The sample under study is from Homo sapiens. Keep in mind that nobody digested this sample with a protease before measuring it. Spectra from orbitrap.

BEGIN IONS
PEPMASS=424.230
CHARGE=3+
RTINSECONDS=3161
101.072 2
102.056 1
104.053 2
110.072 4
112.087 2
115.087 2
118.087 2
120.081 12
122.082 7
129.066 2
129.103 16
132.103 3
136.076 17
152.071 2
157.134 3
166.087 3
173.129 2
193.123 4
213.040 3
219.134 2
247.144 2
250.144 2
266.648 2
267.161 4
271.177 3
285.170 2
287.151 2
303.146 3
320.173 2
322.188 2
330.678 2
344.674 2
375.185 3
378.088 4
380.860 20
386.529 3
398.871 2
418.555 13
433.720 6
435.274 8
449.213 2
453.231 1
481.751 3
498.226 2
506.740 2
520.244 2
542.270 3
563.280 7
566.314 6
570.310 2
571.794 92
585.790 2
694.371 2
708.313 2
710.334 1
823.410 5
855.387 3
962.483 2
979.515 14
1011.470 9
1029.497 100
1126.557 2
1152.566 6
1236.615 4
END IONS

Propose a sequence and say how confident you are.
1. KYREQMFRL - 0.99

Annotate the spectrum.
101.072: Imm-Q
102.056: Imm-E
104.053: Imm-M
112.087: Imm-R-NH3
120.081: Imm-F
132.103: y1+
136.076: Imm-Y
271.177: y2-NH3+
320.173: internal YR
344.674: b5-NH3++
418.555: p-NH3+++
435.274: y3+
449.213: internal YRE
481.751: y7-NH3++
563.280: y8-NH3++
566.314: y4+
571.794: y8++
694.371: y5+
823.410: y6+
962.483: y7-NH3+
979.515: y7+

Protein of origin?
FGFR1 oncogene partner 2 (FGFR1OP2, Q9NVK5), residues 103 to 111.

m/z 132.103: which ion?
Ion y1+ is the peak at m/z 132.103: the last residue (L), charge 1+.

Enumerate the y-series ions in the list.
y1, y3, y4, y5, y6, y7 and y8.